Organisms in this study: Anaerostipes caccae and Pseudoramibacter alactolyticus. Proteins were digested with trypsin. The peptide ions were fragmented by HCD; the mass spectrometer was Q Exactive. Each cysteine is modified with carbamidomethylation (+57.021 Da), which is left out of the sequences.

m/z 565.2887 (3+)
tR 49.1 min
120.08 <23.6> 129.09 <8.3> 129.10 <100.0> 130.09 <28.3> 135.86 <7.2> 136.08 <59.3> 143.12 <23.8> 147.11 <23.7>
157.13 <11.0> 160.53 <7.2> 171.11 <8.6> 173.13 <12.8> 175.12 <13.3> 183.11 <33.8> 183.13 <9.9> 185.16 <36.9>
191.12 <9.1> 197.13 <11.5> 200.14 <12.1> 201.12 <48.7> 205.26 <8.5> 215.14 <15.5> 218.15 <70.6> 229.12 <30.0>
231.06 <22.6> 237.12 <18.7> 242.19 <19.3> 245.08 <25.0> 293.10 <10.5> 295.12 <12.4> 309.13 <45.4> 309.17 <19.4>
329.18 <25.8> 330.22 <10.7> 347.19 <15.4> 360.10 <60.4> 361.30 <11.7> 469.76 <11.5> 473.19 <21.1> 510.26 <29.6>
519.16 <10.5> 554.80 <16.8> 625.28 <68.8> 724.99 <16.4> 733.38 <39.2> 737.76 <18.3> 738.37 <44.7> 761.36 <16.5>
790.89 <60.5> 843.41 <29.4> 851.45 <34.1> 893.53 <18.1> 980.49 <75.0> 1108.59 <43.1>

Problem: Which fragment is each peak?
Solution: {"y1 +K": 147.11, "y2 +A": 218.15, "y3 +E": 347.19, "y4 +Y": 510.26, "y5 +D": 625.28, "y6 +L": 738.37, "y7 +L": 851.45, "y8 +E": 980.49, "y9 +K": 1108.59, "y9^2": 554.80, "y12^2 +DEL": 733.38, "y13^2 +D": 790.89, "b2 +LD": 229.12, "b4 +DE": 473.19, "b7 +LKE": 843.41, "y1-H2O": 129.10, "y1-NH3": 130.09, "y2-H2O": 200.14, "y3-H2O": 329.18, "a2": 201.12, "internal DD": 231.06, "internal LK": 242.19, "internal DE": 245.08, "internal DDE": 360.10, "imm. Y": 136.08}

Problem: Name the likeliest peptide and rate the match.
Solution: LDDELKELLDYEAK
ID confidence: almost certain, 99%

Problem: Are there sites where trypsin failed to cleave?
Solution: Yes; the enzyme missed 1, after K6.

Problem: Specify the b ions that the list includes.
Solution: b2, b4 and b7.

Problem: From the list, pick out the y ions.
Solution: y1, y2, y3, y4, y5, y6, y7, y8, y9, y12 and y13.

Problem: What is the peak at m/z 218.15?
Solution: The ion y2 gives the peak at m/z 218.15; it corresponds to the last 2 residues (AK), charge 1+.